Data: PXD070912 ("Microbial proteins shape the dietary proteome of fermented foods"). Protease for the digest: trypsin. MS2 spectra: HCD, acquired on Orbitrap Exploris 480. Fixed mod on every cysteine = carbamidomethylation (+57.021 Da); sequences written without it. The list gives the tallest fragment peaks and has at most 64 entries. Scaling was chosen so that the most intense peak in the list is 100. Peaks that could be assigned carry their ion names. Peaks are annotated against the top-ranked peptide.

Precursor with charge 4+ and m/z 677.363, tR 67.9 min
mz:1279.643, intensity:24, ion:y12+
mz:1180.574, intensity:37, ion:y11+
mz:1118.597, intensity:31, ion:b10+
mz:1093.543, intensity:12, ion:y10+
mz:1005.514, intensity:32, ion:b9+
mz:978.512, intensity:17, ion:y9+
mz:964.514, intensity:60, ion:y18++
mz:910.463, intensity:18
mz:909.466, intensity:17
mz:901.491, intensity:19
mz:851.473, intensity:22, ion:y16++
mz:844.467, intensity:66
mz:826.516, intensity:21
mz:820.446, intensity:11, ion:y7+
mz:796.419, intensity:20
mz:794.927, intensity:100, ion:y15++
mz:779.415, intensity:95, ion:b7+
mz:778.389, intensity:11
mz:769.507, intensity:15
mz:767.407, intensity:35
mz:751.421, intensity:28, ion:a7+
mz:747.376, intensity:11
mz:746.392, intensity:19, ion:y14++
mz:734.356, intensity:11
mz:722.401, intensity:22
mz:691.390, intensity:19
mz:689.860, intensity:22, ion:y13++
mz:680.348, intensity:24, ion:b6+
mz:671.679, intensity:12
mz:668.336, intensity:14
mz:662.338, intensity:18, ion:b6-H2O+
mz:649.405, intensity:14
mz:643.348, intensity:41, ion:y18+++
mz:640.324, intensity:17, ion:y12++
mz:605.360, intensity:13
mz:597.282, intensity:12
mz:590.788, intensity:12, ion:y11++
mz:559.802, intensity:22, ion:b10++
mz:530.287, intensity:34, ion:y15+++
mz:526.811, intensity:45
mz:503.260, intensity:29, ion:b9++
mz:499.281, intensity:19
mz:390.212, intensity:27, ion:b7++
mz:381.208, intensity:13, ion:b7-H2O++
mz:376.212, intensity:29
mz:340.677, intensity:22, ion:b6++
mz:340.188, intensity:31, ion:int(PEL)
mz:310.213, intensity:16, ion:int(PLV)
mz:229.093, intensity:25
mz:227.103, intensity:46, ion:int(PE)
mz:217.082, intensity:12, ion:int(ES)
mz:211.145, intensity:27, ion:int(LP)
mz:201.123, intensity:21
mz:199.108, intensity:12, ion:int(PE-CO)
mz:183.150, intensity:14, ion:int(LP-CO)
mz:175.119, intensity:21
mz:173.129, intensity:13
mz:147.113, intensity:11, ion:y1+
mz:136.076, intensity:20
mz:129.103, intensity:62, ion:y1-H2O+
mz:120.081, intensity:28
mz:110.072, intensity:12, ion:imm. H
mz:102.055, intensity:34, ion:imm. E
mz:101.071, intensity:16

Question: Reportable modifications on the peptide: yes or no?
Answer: The answer is no.

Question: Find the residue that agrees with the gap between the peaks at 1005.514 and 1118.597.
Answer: They sit 113.083 apart, and that matches leucine or isoleucine (L/I) (residue mass 113.084).

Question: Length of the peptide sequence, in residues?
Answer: It contains 25 residues.

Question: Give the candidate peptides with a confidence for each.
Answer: GHRIESVPELPLVVSDSAESVEKTK (99%)